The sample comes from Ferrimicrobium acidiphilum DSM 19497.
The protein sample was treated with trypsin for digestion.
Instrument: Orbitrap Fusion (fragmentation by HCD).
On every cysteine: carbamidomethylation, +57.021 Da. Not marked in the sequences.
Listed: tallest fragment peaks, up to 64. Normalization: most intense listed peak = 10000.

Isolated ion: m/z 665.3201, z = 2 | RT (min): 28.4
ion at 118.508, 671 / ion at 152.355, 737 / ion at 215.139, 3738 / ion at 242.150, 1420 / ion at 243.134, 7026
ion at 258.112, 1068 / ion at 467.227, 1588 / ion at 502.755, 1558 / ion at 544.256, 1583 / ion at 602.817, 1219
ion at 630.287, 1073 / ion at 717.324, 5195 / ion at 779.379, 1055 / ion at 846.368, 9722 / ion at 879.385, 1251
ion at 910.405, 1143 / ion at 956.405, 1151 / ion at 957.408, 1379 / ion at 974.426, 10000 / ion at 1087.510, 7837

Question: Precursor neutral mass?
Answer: 1328.626 Da, from (m/z − 1.00728) × 2.

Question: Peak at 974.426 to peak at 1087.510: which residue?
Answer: Spacing 113.084 -> leucine or isoleucine (L/I), residue mass 113.084.

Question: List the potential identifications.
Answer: LEIQESYYER
How sure: 0.99

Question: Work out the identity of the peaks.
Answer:
* 467.227 = y3
* 630.287 = y4
* 717.324 = y5
* 846.368 = y6
* 974.426 = y7
* 1087.510 = y8
* 544.256 = y8++
* 243.134 = b2
* 956.405 = y7-H2O
* 957.408 = y7-NH3
* 215.139 = a2
* 242.150 = internal IQ
* 258.112 = internal QE

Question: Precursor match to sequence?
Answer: The mass error is +0.6 ppm, as the calculated m/z is 665.3197.

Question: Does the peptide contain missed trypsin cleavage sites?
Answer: No site was missed.

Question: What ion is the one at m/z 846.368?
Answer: m/z 846.368 corresponds to y6, i.e. the last 6 residues (ESYYER), charge 1+.